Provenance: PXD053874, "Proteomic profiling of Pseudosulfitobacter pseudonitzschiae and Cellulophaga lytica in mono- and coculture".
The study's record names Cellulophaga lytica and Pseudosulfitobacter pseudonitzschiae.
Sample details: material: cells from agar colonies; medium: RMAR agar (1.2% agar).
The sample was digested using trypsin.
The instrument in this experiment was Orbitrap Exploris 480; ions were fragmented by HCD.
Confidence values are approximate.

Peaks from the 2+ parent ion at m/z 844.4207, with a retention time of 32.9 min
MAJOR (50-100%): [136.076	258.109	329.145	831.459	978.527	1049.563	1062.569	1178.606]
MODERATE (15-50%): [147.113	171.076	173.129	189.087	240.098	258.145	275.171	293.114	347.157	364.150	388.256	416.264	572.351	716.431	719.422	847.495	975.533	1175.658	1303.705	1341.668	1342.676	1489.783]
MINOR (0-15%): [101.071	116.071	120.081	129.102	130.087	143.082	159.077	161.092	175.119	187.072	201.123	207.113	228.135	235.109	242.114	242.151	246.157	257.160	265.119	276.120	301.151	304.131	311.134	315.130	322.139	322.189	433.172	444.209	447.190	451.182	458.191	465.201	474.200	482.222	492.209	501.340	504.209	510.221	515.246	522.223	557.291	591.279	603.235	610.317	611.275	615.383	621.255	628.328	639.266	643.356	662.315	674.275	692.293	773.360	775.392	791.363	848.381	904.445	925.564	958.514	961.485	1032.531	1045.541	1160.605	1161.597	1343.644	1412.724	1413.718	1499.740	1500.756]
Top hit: STSAYEAFDTNLLQK (prob. 90%)
Modified residues: none
Precursor error: +9.9 ppm
Source protein: 3-hydroxyacyl-CoA dehydrogenase NAD-binding protein (Celly_2545, F0RIL8)
Protein positions: 662-676
Protein's organism: Cellulophaga lytica
Order not shown by the fragments: S1-T2
Peak labels: 1049.563 -> y9, 978.527 -> y8, 1178.606 -> y10, 329.145 -> b4-H2O, 258.109 -> b3-H2O, 831.459 -> y7, 136.076 -> imm. Y, 1342.676 -> y11 iso1, 1341.668 -> y11, 716.431 -> y6, 388.256 -> y3, 189.087 -> b2, 347.157 -> b4, 293.114 -> int. YE, 258.145 -> y2-NH3, 364.150 -> int. AYE, 275.171 -> y2, 171.076 -> b2-H2O, 147.113 -> y1, 615.383 -> y5, 482.222 -> a5, 161.092 -> a2, 1160.605 -> y10-H2O, 501.340 -> y4, 129.102 -> y1-H2O, 276.120 -> b3, 120.081 -> imm. F, 451.182 -> int. SAYE, 492.209 -> b5-H2O, 322.139 -> int. SAY, 444.209 -> int. DTNL, 130.087 -> y1-NH3, 257.160 -> y2-H2O, 304.131 -> int. SAY-H2O, 265.119 -> int. YE-CO, 235.109 -> int. AY, 207.113 -> int. AY-CO, 510.221 -> b5, 159.077 -> int. SA, 621.255 -> b6-H2O, 1032.531 -> y9-NH3, 1500.756 -> y13 iso1, 639.266 -> b6, 242.151 -> int. LQ, 228.135 -> int. NL, 692.293 -> b7-H2O, 1499.740 -> y13, 101.071 -> imm. Q